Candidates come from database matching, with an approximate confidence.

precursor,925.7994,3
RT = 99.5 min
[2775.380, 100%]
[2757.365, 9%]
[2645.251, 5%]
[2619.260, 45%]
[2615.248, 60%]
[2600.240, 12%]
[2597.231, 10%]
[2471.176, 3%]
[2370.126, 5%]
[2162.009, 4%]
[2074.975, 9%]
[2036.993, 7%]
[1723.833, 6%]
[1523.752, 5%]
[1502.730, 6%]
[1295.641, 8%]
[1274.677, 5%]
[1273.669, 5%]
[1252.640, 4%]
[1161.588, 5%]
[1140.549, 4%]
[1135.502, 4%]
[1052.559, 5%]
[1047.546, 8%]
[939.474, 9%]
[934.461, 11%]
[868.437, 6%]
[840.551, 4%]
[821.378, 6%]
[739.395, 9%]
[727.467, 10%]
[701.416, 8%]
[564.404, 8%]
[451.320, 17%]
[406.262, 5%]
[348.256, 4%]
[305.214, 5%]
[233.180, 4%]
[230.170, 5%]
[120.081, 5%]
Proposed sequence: (tmtpro)-TAFDEAIAELDTLNEDSYK(tmtpro), carrying a sodium ion in place of a proton (+21.982 Da) at an undetermined site (prob. 90%)
Observed mass: 2774.376 Da
Fragment matches: 120.08 immonium F, 305.21 whole tag, 406.26 b1, 451.32 y1, 701.42 y3, 739.40 b4, 868.44 b5, 939.47 b6, 1052.56 b7, 1252.64 b9, 1273.67 y8, 1274.68 y8 M+1, 1502.73 b11, 1523.75 y10, 1723.83 y12, 2036.99 y15, 2074.98 b16, 2162.01 b17, 2370.13 y18, 2775.38 prec

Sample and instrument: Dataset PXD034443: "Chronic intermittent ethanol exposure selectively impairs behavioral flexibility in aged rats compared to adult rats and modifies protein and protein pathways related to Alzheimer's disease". Sample species: Rattus norvegicus. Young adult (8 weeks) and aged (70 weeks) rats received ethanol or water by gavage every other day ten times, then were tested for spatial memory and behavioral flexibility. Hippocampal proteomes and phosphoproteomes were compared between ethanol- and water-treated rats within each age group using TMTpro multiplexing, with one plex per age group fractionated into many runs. Experimental condition: material: hippocampus; time: aged (70 weeks old at start); tmt mix: ethanol gavage and water gavage rats; fraction: 17. Digestion: trypsin. Measurements were performed with Q Exactive HF as the instrument.